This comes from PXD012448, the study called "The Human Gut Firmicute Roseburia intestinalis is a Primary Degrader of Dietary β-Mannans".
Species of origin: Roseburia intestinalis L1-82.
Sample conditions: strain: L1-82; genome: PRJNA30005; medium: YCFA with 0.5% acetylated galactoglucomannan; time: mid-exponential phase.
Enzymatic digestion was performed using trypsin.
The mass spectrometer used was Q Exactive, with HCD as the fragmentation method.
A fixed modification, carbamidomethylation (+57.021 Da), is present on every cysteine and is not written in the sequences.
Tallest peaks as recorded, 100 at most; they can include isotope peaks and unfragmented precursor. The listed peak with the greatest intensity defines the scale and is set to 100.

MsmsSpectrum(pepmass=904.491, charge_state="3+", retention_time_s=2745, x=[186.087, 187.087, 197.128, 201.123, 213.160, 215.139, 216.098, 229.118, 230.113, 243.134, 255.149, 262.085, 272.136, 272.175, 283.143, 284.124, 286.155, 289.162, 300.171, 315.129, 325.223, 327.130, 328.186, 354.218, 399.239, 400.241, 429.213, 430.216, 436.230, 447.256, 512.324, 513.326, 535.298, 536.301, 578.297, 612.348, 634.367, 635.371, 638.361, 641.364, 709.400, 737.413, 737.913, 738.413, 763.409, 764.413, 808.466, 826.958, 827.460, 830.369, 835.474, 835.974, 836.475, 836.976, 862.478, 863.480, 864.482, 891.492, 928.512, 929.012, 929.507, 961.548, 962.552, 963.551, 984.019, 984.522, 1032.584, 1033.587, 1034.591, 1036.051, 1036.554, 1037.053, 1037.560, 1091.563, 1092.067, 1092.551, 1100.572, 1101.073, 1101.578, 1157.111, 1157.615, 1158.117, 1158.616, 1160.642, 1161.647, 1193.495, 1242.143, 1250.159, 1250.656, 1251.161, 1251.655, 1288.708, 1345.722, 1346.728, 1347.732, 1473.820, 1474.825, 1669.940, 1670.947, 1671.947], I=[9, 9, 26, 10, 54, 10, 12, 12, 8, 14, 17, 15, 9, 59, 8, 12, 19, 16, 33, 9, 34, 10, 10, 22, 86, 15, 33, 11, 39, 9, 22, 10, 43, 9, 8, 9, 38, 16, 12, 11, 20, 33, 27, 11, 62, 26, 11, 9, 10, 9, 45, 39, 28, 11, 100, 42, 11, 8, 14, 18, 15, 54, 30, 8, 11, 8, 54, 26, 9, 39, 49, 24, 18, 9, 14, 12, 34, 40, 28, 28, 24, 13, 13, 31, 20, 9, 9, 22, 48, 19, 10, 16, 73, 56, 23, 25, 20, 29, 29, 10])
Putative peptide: IVWLESQGEPVKGQQAVVEVVFNR
Confidence: 99%
PTMs: none; Chemical formula: C123H195N33O36; Backbone bonds with an ion: 18 of 23; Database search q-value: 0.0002; Protein match: Cell Wall Hydrolase (sleB_2, C7GA10); Taxon: Roseburia intestinalis
Peak labels: 186.087: internal QG, 197.128: internal PV, 201.123: internal VE-CO, 213.160: b2, 215.139: internal LE-CO, 216.098: internal SQ, 229.118: internal VE, 243.134: internal LE, 272.136: y2-NH3, 272.175: internal WL-CO, 284.124: internal GEP, 286.155: internal VW, 289.162: y2, 300.171: internal WL, 315.129: internal QGE, 325.223: internal PVK, 328.186: internal VVE, 399.239: b3, 400.241: b3 13C, 429.213: internal WLE, 430.216: internal WLE 13C, 436.230: y3, 512.324: b4, 513.326: b4 13C, 535.298: y4, 536.301: y4 13C, 634.367: y5, 635.371: y5 13C, 638.361: internal PVKGQQ, 641.364: b5, 737.413: y13++, 737.913: y13++ 13C, 738.413: y13++ 13C2, 763.409: y6, 764.413: y6 13C, 826.958: y15-NH3++, 827.460: y15-NH3++ 13C, 835.474: y15++, 835.974: y15++ 13C, 836.475: y15++ 13C2, 836.976: y15++ 13C3, 862.478: y7, 863.480: y7 13C, 864.482: y7 13C2, 928.512: y17++, 929.012: y17++ 13C, 929.507: y17++ 13C2, 961.548: y8, 962.552: y8 13C, 963.551: y8 13C2, 984.019: y18-NH3++, 984.522: y18-NH3++ 13C, 1032.584: y9, 1033.587: y9 13C, 1034.591: y9 13C2, 1036.051: y19++, 1036.554: y19++ 13C, 1037.053: y19++ 13C2, 1037.560: y19++ 13C3, 1091.563: y20-H2O++, 1092.067: y20-NH3++, 1100.572: y20++, 1101.073: y20++ 13C, 1101.578: y20++ 13C2, 1157.111: y21++, 1157.615: y21++ 13C, 1158.117: y21++ 13C2, 1158.616: y21++ 13C3, 1160.642: y10, 1161.647: y10 13C, 1250.159: y22++, 1250.656: y22++ 13C, 1251.161: y22++ 13C2, 1251.655: y22++ 13C3, 1288.708: y11, 1345.722: y12, 1346.728: y12 13C, 1347.732: y12 13C2, 1473.820: y13, 1474.825: y13 13C, 1669.940: y15, 1670.947: y15 13C, 1671.947: y15 13C2